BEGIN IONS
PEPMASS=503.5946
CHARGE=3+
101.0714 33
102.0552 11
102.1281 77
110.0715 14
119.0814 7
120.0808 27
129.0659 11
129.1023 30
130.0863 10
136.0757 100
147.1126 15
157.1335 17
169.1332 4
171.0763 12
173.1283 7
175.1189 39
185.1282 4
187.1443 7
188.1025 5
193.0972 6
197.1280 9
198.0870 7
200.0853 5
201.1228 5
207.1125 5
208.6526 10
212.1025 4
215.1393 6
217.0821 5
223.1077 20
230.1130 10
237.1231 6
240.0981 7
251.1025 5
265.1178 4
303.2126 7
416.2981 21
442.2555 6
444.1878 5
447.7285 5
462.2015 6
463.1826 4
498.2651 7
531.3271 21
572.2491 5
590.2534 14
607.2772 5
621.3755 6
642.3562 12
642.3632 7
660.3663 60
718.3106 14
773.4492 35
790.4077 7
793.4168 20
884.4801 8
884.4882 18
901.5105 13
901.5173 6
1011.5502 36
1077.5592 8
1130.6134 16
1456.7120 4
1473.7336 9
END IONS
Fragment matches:
  175.12 y(1) +R
  303.21 y(2) +K
  416.30 y(3) +L
  208.65 y(3)++
  531.33 y(4) +D
  660.37 y(5) +E
  773.45 y(6) +I
  901.51 y(7) +Q
  1130.61 y(9) +TQ
  642.36 y(5)-H2O
  884.48 y(7)-NH3
  442.26 y(7)-H2O++
  1011.55 y(8)-H2O
  198.09 b(2)-H2O
  462.20 b(4)-H2O
  463.18 b(4)-NH3
  590.25 b(5)-H2O
  718.31 b(6)-H2O
  101.07 a(1)
  188.10 a(2)
  212.10 int. TQ-H2O
  223.11 int. SY-CO
  230.11 int. TQ
  237.12 int. YT-CO
  251.10 int. SY
  265.12 int. YT
  102.06 immonium E
  136.08 immonium Y
Potential peptides:
#1 QSYTQQIEDLKR, probability 99%
Theoretical neutral mass: 1507.7631 Da
Precursor mass error: -0.7 ppm
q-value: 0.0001
Stretches of unproven order: Q1-Y3, T4-Q5

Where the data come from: Organism of origin: Danio rerio. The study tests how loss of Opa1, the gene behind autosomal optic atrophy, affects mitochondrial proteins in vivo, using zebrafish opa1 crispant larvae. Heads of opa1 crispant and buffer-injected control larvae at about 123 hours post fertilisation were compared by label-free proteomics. Sample details: material: larval heads. The protease used was trypsin. Instrument: Q Exactive. Fragments with a clear isotope pattern were recalculated as singly charged ions.